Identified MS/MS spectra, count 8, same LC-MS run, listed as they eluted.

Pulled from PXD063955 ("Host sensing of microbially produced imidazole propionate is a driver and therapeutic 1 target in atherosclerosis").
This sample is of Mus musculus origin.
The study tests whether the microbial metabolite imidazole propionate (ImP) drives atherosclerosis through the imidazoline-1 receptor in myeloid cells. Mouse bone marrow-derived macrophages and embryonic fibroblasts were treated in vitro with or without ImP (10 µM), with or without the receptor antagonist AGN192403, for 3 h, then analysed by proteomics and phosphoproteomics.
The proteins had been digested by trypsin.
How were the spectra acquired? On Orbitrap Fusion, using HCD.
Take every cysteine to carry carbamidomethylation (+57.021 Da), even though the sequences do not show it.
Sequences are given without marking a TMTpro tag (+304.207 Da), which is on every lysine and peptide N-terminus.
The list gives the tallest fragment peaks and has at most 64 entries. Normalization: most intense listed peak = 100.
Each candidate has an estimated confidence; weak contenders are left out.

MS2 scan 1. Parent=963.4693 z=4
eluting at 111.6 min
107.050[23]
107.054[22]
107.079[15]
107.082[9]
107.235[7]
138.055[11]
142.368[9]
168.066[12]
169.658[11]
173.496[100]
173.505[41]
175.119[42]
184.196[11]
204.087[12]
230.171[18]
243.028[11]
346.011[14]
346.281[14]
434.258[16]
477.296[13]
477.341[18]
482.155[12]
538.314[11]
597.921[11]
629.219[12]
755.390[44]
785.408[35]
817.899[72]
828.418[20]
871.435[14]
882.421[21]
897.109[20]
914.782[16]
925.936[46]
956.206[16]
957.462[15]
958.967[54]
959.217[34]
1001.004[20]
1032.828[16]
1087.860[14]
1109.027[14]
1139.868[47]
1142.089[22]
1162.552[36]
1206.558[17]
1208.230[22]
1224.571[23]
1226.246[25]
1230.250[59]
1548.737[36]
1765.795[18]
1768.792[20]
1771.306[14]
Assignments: 175.119 -> y1, 434.258 -> b1, 755.390 -> b4, 785.408 -> y21^3, 817.899 -> y17^2, 828.418 -> y22^3, 871.435 -> y23^3, 882.421 -> y18^2, 897.109 -> b19^3, 925.936 -> y19^2, 957.462 -> y25^3, 958.967 -> precursor-H2O^4, 959.217 -> precursor-NH3^4, 1001.004 -> b12^2, 1032.828 -> y27^3, 1139.868 -> y30^3, 1142.089 -> y20^2, 1162.552 -> y12, 1226.246 -> b30^3, 1548.737 -> y27^2
First choice: ESFSPEEEEEAKSEGTSARPGSEAMVASSAR
Probability correct: 90%
Matched intensity: 49%
Protein match: AHNAK nucleoprotein 2 (Ahnak2, A0A7N9VR94)
Protein positions: 3448-3478
Species: Mus musculus

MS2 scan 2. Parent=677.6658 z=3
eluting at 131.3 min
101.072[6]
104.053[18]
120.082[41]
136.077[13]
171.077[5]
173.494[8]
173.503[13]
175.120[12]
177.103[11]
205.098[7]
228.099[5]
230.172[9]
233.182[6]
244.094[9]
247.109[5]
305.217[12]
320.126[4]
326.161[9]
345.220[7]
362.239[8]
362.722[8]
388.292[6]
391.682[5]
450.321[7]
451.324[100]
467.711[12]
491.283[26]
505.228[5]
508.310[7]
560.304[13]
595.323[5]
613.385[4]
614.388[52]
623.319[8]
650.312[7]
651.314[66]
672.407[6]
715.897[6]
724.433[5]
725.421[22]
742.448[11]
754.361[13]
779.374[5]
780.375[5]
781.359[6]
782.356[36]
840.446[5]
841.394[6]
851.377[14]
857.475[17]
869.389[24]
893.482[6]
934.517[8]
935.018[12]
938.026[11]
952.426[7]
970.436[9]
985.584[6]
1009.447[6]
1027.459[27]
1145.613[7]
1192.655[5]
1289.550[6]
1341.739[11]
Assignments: 101.072 -> Imm-Q, 104.053 -> Imm-M, 120.082 -> Imm-F, 136.077 -> Imm-Y, 177.103 -> internal-GF-CO, 205.098 -> internal-GF, 244.094 -> internal-DQ, 305.217 -> whole tag, 320.126 -> internal-GFD, 362.239 -> b1, 451.324 -> y1, 491.283 -> b2, 614.388 -> y2, 623.319 -> a3, 651.314 -> b3, 724.433 -> y3-H2O, 725.421 -> y3-NH3, 742.448 -> y3, 754.361 -> a4, 782.356 -> b4, 840.446 -> y4-NH3, 841.394 -> a5, 851.377 -> b5-H2O, 857.475 -> y4, 869.389 -> b5, 952.426 -> b6-H2O, 970.436 -> b6, 1009.447 -> b7-H2O, 1027.459 -> b7, 1289.550 -> b9
First choice: GECMSTGFDQYK
Probability correct: 99%
Matched intensity: 70%
Protein match: Prostaglandin G/H synthase 2 (Ptgs2, Q05769)
Protein positions: 30-41
Species: Mus musculus

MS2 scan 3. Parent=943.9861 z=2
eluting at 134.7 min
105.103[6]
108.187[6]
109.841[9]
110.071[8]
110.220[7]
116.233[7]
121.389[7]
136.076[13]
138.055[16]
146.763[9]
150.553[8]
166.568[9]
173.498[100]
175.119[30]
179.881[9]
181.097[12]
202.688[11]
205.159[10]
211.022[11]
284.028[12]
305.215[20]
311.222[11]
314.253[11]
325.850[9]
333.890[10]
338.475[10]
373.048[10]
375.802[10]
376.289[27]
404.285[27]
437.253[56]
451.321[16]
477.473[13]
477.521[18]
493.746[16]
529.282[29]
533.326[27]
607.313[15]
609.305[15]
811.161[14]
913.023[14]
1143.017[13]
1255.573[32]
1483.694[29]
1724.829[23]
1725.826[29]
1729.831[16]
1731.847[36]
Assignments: 136.076 -> Imm-Y, 175.119 -> y1, 305.215 -> whole tag, 376.289 -> a1, 404.285 -> b1, 437.253 -> y3, 533.326 -> b2, 609.305 -> y5, 1255.573 -> y11, 1483.694 -> y13
First choice: VEVGLTSCQGDYVR
Probability correct: 90%
Matched intensity: 32%

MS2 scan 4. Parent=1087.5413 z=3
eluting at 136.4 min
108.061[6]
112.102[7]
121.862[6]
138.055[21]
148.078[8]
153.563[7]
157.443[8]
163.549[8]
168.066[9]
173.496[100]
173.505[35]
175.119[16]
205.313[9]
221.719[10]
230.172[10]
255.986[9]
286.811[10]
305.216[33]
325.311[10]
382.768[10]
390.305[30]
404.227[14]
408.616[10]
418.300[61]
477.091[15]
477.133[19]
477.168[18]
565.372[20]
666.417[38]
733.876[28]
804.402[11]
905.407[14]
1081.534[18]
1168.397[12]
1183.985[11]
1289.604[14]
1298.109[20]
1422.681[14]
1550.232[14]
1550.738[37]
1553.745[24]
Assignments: 108.061 -> y2-NH3^2, 175.119 -> y1, 305.216 -> whole tag, 390.305 -> a1, 404.227 -> y4, 418.300 -> b1, 565.372 -> b2, 666.417 -> b3, 733.876 -> y10^2, 905.407 -> y8, 1081.534 -> precursor-H2O^3, 1289.604 -> y20-NH3^2, 1298.109 -> y20^2
First choice: LFTPTNSQVEEEDKEEEENATGR
Probability correct: 90%
Matched intensity: 40%
Protein match: Rab11 family-interacting protein 5 (Rab11fip5, Q6ZQ33)
Protein positions: 919-941
Species: Mus musculus

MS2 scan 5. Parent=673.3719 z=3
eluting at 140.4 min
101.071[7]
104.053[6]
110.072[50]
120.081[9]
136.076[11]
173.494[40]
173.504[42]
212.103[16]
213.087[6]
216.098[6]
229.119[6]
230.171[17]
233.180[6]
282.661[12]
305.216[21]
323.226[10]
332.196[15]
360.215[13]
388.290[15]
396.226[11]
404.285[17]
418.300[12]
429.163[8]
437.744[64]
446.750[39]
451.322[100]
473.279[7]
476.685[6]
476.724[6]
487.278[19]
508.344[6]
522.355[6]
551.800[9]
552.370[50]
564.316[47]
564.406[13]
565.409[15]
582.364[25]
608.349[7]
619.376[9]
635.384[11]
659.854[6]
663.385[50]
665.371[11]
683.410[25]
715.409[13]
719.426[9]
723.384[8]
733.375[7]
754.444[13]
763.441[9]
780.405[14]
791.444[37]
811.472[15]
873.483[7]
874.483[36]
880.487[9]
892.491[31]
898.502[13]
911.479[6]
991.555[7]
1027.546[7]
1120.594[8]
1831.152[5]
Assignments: 101.071 -> Imm-Q, 104.053 -> Imm-M, 216.098 -> internal-SGA, 229.119 -> internal-VE, 305.216 -> whole tag, 404.285 -> b1, 451.322 -> y1, 552.370 -> y2, 564.316 -> b2, 635.384 -> a3, 663.385 -> b3, 683.410 -> y3, 754.444 -> y4, 791.444 -> b4, 811.472 -> y5, 874.483 -> b5-H2O, 880.487 -> y6-H2O, 892.491 -> b5, 898.502 -> y6, 991.555 -> b6, 1027.546 -> y7, 1120.594 -> b7
First choice: VCVQTVESGAMTK
Probability correct: 99%
Matched intensity: 46%
Protein match: Isocitrate dehydrogenase [NADP], mitochondrial (Idh2, P54071)
Protein positions: 401-413
Species: Mus musculus

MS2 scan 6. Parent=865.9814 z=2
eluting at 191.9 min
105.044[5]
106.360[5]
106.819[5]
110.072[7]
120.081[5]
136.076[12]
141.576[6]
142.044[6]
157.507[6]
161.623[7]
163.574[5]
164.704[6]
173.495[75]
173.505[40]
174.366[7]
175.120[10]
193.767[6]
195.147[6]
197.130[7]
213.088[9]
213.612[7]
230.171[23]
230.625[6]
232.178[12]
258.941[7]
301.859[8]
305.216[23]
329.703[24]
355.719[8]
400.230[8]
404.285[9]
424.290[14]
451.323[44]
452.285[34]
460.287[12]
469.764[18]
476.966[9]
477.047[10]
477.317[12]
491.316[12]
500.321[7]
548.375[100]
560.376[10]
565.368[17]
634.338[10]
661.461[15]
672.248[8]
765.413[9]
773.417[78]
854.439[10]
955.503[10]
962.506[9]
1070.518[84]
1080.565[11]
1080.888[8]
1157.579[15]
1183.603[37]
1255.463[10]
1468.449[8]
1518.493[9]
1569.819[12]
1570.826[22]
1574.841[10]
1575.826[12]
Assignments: 120.081 -> Imm-F, 305.216 -> whole tag, 424.290 -> a1, 451.323 -> y1, 452.285 -> b1, 548.375 -> y2, 565.368 -> b2, 661.461 -> y3, 854.439 -> b4, 955.503 -> b5, 1070.518 -> b6, 1183.603 -> b7
First choice: FLCETDIPK
Probability correct: 90%
Matched intensity: 37%
Protein match: Proliferation marker protein Ki-67 (Mki67, E9PVX6)
Protein positions: 547-555
Species: Mus musculus

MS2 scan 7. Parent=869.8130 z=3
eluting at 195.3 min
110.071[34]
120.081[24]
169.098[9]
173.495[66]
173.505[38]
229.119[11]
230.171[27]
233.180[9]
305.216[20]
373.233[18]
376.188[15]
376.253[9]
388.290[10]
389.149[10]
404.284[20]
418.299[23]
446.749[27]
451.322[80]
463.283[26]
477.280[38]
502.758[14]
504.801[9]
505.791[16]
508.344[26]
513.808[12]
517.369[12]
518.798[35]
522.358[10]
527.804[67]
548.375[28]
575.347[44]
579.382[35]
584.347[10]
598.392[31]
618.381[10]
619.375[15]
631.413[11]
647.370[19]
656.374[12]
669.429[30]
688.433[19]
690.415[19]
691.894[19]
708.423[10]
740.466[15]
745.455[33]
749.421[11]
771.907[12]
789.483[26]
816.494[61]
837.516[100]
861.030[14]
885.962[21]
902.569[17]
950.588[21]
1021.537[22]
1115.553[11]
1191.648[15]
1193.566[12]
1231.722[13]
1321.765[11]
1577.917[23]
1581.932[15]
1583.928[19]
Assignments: 110.071 -> Imm-H, 120.081 -> Imm-F, 169.098 -> internal-PA, 229.119 -> internal-LD, 305.216 -> whole tag, 376.253 -> b1, 389.149 -> internal-CLD, 451.322 -> y1, 477.280 -> b7^2, 518.798 -> b8-H2O^2, 527.804 -> b8^2, 575.347 -> b3, 584.347 -> b9^2, 598.392 -> y2, 647.370 -> b11-H2O^2, 656.374 -> b11^2, 669.429 -> y3, 688.433 -> b4, 691.894 -> b12^2, 740.466 -> y4, 745.455 -> b5, 771.907 -> b13^2, 816.494 -> b6, 837.516 -> y5, 885.962 -> b15^2
First choice: AAQIGAHTLSGACLDPAAFK
Probability correct: 99%
Matched intensity: 51%
Protein match: Electron transfer flavoprotein-ubiquinone oxidoreductase, mitochondrial (Etfdh, Q921G7)
Protein positions: 105-124
Species: Mus musculus

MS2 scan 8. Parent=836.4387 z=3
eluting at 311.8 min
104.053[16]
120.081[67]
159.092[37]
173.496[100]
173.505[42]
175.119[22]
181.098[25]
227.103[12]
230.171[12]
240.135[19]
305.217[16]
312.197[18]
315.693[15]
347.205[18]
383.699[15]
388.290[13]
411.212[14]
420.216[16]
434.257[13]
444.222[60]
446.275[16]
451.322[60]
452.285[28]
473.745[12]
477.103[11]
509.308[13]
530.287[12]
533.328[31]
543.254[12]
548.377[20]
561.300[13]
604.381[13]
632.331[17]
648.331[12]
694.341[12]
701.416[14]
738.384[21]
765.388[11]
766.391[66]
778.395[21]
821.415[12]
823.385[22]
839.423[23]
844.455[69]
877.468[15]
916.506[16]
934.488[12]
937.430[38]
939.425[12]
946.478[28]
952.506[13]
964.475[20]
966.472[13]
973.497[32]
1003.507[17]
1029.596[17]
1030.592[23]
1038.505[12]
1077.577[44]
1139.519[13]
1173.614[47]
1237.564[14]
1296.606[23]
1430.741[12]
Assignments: 120.081 -> Imm-F, 159.092 -> Imm-W, 175.119 -> y1, 305.217 -> whole tag, 347.205 -> y3, 444.222 -> y4-H2O, 452.285 -> b1, 509.308 -> b2, 561.300 -> y5, 648.331 -> y6, 766.391 -> b4, 844.455 -> y8, 946.478 -> b6-H2O, 973.497 -> y9, 1077.577 -> b7, 1173.614 -> y11, 1430.741 -> y13
First choice: FGPCPTLWASLEPVSVDTAR
Probability correct: 99%
Matched intensity: 39%
Protein match: FH1/FH2 domain-containing protein 1 (Fhod1, Q6P9Q4)
Protein positions: 679-698
Species: Mus musculus